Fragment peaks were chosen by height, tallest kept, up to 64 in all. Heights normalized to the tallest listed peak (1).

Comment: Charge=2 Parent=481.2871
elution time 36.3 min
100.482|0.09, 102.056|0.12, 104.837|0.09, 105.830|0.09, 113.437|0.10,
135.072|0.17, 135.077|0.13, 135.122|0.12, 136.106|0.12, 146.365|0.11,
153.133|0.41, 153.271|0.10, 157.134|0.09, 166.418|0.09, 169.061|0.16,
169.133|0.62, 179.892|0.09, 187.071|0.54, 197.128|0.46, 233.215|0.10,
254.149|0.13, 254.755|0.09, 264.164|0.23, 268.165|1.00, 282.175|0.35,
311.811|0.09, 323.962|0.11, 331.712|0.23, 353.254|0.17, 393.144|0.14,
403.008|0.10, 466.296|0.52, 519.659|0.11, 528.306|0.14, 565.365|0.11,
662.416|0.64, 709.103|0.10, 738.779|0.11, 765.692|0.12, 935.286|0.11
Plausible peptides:
* EGLPVALEK(+6)	99%
Formula: C37[13C]6H74N10O14 | Mass error: +1.0 ppm | Share of listed intensity explained: 67% | Bond coverage: 6 of 8 | From protein: RNA transcription, translation and transport factor protein (RTRAF, Q9CQE8) | Taxon: Mus musculus
Peak assignments:
y1: 153.133
y2: 282.175
y4: 466.296
y5: 565.365
y6: 662.416
y6^2: 331.712
b2: 187.071
y1-H2O: 135.122
y1-NH3: 136.106
y2-H2O: 264.164
b2-H2O: 169.061
a1: 102.056
internal PV-CO: 169.133
internal PV: 197.128
internal GLP: 268.165

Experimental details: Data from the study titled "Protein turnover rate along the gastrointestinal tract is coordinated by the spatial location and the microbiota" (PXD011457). Sample from Mus musculus. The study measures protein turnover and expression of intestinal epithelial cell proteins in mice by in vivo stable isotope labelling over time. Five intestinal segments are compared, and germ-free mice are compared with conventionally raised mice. Sample conditions: treatment: germ-free. Protease: trypsin. Acquired with HCD fragmentation.